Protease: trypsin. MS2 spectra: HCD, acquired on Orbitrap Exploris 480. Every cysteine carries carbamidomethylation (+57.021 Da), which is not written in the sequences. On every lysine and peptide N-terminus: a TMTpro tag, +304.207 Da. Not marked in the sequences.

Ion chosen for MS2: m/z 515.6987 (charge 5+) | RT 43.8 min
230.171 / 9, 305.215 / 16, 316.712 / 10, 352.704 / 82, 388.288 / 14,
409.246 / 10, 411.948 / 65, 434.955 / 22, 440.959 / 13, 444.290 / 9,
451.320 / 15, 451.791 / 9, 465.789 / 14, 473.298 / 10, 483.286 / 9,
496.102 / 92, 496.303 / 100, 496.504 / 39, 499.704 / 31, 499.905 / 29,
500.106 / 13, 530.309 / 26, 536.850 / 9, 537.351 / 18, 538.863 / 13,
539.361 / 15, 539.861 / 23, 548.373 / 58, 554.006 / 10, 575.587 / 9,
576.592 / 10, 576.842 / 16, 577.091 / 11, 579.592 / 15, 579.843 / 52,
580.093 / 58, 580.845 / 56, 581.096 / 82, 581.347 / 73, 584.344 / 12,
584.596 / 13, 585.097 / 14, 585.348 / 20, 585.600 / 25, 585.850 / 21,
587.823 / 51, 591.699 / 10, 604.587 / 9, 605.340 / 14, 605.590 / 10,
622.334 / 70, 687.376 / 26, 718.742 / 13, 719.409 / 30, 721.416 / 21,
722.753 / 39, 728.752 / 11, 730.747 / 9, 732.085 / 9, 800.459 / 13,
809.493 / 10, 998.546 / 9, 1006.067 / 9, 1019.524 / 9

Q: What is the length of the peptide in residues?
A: It has 14 residues.

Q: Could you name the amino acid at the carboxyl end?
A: It is lysine (K).

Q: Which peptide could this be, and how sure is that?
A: RAGDLLEDS[Phospho]PKRPK
P(correct): 99%

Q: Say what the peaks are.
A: 305.215 = whole tag, 352.704 = b4^2, 409.246 = b5^2, 411.948 = y5^3, 451.320 = y1, 465.789 = b6^2, 496.102 = precursor-H3PO4^5, 496.303 = precursor-H3PO4^5+i, 496.504 = precursor-H3PO4^5+2i, 530.309 = b7^2, 548.373 = y2, 587.823 = b8^2, 622.334 = b9-H3PO4^2, 687.376 = b4-NH3, 800.459 = b5-NH3

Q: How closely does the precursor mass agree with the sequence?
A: A theoretical m/z of 515.6975 puts the error at +2.3 ppm.

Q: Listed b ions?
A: b4, b5, b6, b7 and b8.

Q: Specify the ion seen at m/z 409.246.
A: At m/z 409.246: b5^2, corresponding to the first 5 residues (RAGDL), charge 2+.